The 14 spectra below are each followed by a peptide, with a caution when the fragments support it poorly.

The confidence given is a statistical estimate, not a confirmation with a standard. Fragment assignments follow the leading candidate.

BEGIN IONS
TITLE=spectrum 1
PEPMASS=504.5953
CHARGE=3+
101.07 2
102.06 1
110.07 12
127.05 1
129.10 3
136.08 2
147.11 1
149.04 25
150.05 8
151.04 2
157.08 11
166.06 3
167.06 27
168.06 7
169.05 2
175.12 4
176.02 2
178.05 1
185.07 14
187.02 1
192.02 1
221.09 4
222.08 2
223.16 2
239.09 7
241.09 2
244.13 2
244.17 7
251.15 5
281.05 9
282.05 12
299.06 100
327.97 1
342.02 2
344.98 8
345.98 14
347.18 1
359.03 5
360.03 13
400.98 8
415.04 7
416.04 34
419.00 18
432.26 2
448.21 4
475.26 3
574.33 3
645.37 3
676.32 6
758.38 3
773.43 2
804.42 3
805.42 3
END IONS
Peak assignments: imm(Q) 101.07 | imm(H) 110.07 | imm(Y) 136.08 | y1 175.12 | a2 223.16 | b2 251.15 | y5 475.26 | y6 574.33 | y7 645.37 | y8 773.43
Putative IDs:
1. IHTSYHQAVAATGR, probability 90%

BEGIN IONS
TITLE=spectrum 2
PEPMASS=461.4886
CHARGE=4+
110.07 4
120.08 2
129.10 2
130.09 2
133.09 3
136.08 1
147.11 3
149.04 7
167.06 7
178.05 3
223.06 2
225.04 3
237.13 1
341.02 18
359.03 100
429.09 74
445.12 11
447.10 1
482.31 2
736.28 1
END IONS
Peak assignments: imm(H) 110.07 | y1-H2O 129.10 | y1-NH3 130.09 | imm(Y) 136.08 | y1 147.11 | y4 482.31
Putative IDs:
1. IDDYRDALDNGLHVVK, probability 60%
2. anything else, probability 40%

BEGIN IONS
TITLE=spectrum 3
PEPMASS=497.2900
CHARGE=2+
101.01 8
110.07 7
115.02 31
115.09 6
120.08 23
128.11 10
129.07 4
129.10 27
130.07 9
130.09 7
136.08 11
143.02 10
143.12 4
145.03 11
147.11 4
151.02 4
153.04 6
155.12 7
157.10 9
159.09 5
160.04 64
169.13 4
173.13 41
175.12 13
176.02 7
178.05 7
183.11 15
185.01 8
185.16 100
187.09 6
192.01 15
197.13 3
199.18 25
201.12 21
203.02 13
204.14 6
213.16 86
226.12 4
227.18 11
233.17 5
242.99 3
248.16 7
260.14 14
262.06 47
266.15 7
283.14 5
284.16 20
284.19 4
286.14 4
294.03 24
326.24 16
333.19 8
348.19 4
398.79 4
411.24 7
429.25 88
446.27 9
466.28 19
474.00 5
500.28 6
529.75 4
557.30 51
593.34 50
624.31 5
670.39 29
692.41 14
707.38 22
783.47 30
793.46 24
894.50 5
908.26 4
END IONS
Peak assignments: imm(F) 120.08 | a2 173.13 | y1 175.12 | b2-H2O 183.11 | b2 201.12 | b3-H2O 284.16 | y3 333.19 | int. TVF 348.19 | y4-NH3 429.25 | y4 446.27 | y5 593.34 | y6 692.41 | y7 793.46 | y8 894.50
Putative IDs:
1. VTTVFLTGR, probability 99%

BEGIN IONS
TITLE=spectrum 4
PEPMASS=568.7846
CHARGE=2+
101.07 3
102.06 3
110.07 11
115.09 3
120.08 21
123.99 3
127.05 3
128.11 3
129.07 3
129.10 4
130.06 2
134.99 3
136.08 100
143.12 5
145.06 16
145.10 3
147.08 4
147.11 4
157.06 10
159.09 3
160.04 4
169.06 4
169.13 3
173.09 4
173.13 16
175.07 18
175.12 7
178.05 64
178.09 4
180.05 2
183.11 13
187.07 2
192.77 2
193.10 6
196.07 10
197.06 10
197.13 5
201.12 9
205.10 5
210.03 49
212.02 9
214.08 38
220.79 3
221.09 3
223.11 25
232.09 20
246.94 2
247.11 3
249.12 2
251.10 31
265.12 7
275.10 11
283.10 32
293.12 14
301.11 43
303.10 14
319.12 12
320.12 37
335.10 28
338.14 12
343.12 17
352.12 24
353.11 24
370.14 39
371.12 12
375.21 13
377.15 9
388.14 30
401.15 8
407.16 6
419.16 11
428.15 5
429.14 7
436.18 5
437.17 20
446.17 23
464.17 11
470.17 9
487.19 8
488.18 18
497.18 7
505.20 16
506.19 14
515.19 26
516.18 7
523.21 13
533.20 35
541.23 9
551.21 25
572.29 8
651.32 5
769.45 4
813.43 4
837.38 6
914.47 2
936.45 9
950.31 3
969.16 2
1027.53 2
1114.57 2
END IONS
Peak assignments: imm(E) 102.06 | imm(F) 120.08 | y1-H2O 129.10 | y1 147.11 | a2 173.13 | b2-H2O 183.11 | b2 201.12 | y3 375.21 | y5 651.32 | y7 837.38 | y8 936.45
Putative IDs:
1. VTVADFEPMK, probability 90%

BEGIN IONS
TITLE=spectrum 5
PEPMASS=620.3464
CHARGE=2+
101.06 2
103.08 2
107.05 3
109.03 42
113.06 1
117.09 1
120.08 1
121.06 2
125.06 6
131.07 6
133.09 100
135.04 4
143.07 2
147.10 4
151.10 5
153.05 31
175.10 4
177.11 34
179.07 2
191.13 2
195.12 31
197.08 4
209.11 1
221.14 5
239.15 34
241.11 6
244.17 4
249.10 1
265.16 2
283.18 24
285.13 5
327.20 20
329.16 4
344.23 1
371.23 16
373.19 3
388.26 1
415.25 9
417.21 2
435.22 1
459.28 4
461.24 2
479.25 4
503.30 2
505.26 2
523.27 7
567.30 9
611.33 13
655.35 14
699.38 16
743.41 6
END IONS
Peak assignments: imm(F) 120.08 | y2 244.17 | b2 249.10 | y8-NH3 2+ 459.28
Putative IDs:
1. [-17.0265]-QHGFFGLIIPK, probability 45%
2. anything else, probability 55%

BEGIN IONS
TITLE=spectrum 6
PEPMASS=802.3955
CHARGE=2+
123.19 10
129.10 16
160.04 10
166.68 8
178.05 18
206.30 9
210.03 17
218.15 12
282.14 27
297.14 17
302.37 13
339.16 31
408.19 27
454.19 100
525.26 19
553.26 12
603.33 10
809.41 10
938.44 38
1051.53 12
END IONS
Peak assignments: y1-H2O 129.10 | y2 218.15 | b3 282.14 | b4 339.16 | b5 454.19 | a6 525.26 | b6 553.26 | y7 809.41 | y8 938.44 | y9 1051.53
Putative IDs:
1. [-17.0265]-QGLGDVIEAYEEVAK, probability 99%

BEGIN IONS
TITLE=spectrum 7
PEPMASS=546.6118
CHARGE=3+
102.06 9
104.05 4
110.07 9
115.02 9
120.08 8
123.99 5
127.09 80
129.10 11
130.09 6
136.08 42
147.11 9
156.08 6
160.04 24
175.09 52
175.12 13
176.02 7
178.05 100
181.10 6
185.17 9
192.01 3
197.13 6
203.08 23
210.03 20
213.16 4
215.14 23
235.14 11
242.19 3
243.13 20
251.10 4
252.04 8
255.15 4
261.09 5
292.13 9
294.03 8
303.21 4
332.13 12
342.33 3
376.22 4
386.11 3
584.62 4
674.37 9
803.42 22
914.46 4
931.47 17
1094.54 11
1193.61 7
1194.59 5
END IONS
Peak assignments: imm(E) 102.06 | imm(M) 104.05 | imm(Y) 136.08 | a2 175.09 | y1 175.12 | b2 203.08 | y2 303.21 | b3 332.13 | int. IVY 376.22 | y5 674.37 | y6 803.42 | y7-NH3 914.46 | y7 931.47 | y8 1094.54 | y9 1193.61
Putative IDs:
1. AMEIVYQEEELKR, probability 99%

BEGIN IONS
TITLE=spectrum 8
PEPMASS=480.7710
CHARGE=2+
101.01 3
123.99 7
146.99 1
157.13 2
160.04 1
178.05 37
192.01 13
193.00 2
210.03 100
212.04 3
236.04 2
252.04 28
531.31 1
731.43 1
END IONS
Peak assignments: y5 531.31 | y7 731.43
Putative IDs:
1. AGTTVEALAK, probability 60%
2. anything else, probability 40%

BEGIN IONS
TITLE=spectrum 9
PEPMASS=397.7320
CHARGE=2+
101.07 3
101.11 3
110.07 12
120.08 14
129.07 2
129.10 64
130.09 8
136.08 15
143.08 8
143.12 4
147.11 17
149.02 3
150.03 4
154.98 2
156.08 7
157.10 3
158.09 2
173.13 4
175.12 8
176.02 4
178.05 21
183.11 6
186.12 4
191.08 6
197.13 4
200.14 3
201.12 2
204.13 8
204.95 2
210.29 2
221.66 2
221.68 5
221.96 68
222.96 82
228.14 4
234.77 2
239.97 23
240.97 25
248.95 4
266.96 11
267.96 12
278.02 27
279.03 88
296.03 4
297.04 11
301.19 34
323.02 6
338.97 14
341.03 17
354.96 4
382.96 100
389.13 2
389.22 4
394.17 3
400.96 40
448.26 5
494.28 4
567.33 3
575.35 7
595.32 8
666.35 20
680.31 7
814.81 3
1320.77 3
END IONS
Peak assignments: a1 101.11 | imm(F) 120.08 | y1-H2O 129.10 | y1-NH3 130.09 | y1 147.11 | b2-NH3 183.11 | y2-H2O 186.12 | b2 200.14 | y2 204.13 | y3 301.19 | p-NH3 2+ 389.22 | y4 448.26 | b4 494.28 | y5 595.32 | y6 666.35
Putative IDs:
1. KAFFPGK, probability 90%

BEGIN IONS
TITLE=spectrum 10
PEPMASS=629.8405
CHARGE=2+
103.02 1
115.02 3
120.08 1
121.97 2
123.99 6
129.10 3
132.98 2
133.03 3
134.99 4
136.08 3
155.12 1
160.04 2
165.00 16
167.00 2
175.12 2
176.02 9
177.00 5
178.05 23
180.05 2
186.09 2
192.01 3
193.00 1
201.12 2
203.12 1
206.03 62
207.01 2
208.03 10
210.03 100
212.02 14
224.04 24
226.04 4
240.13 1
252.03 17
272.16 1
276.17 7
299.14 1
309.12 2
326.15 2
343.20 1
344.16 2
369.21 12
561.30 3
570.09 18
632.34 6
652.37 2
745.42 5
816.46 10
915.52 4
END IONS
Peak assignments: y1 175.12 | b2 186.09 | y2 276.17 | b4-H2O 326.15 | b4 344.16 | y5 561.30 | y6 632.34 | y7 745.42 | y8 816.46
Putative IDs:
1. ANGTVAIAGIDTR, probability 90%

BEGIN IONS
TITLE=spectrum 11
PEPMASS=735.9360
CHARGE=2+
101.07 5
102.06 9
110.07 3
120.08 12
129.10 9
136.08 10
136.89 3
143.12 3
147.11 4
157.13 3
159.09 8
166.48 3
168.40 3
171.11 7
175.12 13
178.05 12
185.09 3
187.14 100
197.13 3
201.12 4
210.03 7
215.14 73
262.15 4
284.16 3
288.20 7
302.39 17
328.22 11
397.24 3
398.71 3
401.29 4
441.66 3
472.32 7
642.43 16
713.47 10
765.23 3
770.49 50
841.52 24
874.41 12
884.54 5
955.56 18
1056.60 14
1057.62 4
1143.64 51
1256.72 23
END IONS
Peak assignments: int. GL-CO 143.12 | int. GL 171.11 | y1 175.12 | a2 187.14 | b2-H2O 197.13 | int. LS 201.12 | b2 215.14 | y2 288.20 | b3 328.22 | b4-H2O 397.24 | y3 401.29 | y4 472.32 | y6 642.43 | y7 713.47 | y8 770.49 | y9 841.52 | y10 955.56 | y11 1056.60 | y12 1143.64 | y13 1256.72
Putative IDs:
1. TILSTNAGAGLAILR, probability 99%

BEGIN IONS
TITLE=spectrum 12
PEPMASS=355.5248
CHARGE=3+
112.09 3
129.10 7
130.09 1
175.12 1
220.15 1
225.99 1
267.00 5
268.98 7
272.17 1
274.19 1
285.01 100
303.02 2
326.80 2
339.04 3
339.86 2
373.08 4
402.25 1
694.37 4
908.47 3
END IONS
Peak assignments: imm(R-NH3) 112.09 | a2 129.10 | y1 175.12 | y2 272.17 | y5 694.37 | y7 908.47
Putative IDs:
1. GVVDERHPR, probability 90%

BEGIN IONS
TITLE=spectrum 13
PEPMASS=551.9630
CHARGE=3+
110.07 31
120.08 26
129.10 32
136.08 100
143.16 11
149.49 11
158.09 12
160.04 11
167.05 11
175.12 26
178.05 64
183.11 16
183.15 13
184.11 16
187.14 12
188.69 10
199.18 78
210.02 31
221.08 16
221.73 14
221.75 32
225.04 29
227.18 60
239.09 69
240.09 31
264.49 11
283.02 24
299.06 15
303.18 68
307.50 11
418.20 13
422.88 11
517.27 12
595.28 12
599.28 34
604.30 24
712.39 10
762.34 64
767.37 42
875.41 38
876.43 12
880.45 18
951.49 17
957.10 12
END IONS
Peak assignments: imm(H) 110.07 | imm(Y) 136.08 | y1-NH3 158.09 | y1 175.12 | a2 184.11 | y2 303.18 | y3 418.20 | y4 517.27 | y5 604.30 | y6 767.37 | y7 880.45 | y8 951.49
Putative IDs:
1. NPLVAHAAIYSVDQR, probability 99%

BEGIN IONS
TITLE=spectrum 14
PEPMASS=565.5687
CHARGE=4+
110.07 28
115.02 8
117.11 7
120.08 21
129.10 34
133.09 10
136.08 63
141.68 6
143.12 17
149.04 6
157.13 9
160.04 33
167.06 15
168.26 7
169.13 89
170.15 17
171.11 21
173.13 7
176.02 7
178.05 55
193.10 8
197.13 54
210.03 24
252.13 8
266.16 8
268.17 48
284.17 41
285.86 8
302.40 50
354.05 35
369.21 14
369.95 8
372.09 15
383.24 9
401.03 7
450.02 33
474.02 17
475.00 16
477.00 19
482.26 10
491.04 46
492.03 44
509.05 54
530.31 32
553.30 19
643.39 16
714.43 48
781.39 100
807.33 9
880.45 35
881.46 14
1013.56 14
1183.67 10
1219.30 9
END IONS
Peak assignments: imm(H) 110.07 | imm(F) 120.08 | y1-H2O 129.10 | imm(Y) 136.08 | a2 193.10 | y2-H2O 266.16 | int. AVP 268.17 | y2 284.17 | int. PTAV 369.21 | y3 383.24 | int. PVAVD 482.26 | y4 530.31 | y5 643.39 | y6 714.43 | b7 781.39 | b8 880.45 | y9 1013.56 | y11 1183.67
Putative IDs:
1. YGYKPTAVPVAVDALAIFVHK, probability 90%

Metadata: The digest was prepared with trypsin. Instrument: Orbitrap Fusion. Multiply charged fragments may be listed at their singly charged m/z, since the data were charge-deconvoluted.